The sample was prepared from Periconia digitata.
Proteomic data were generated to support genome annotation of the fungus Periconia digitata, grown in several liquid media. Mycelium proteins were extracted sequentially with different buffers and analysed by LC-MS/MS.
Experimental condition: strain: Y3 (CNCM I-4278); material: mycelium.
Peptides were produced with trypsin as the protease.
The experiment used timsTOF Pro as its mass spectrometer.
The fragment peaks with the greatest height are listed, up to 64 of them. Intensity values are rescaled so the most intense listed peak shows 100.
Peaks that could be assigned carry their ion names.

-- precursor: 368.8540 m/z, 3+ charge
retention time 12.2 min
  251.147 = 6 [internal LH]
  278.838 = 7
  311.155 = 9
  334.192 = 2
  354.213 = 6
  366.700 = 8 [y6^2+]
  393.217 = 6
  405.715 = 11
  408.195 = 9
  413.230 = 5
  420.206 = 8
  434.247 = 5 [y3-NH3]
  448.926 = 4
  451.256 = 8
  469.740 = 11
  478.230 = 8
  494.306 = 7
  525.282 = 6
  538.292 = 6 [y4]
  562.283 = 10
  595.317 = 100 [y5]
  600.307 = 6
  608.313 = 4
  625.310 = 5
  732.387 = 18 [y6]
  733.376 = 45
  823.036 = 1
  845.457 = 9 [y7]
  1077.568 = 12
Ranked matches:
#1 MQLHGSIYR (confidence 0.99)
PTMs: none; Molecular formula: C48H77N15O13S; Calculated monoisotopic mass: 1103.5546 Da; Cleavages seen: 4 of 8; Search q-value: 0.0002; Protein match: Uncharacterized protein (PDIGIT_LOCUS11986, A0A9W4UMS8); Measured neutral mass: 1103.540 Da; Order not shown by the fragments: M1-Q2, S6-R9